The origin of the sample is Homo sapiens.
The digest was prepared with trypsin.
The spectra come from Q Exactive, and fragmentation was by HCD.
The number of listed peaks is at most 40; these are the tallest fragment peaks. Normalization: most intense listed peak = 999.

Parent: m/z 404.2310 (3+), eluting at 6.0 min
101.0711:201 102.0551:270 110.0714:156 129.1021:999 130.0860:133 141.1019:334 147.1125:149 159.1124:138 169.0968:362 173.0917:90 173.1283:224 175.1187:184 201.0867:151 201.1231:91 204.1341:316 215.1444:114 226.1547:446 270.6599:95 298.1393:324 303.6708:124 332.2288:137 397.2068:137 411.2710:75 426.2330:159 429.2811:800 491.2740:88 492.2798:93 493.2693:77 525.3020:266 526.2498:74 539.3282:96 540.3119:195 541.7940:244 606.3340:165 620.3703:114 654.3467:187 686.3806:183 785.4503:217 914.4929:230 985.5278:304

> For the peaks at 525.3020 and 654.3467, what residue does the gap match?
Between the peaks lies a gap of 129.0447, matching glutamate (E), for which the residue mass is 129.0426.

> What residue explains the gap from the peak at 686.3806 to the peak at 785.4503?
That is a gap of 99.0697, so it matches valine (V) (residue mass 99.0684).

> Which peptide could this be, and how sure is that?
KPAEVEQPKGK
Confidence: 99%

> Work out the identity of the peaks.
101.07 = immonium Q, 102.06 = immonium E, 129.10 = y1-H2O, 130.09 = y1-NH3, 141.10 = internal-PA-CO, 147.11 = y1, 169.10 = internal-PA, 173.09 = internal-AE-CO, 201.09 = internal-AE, 204.13 = y2, 215.14 = y4++, 226.15 = b2, 270.66 = y5-NH3++, 298.14 = internal-PAE, 332.23 = y3, 397.21 = internal-PAEV, 411.27 = y4-H2O, 426.23 = b4, 429.28 = y4, 493.27 = y9++, 525.30 = b5, 526.25 = internal-PAEVE, 540.31 = y5-NH3, 541.79 = y10++, 654.35 = b6, 686.38 = y6, 785.45 = y7, 914.49 = y8, 985.53 = y9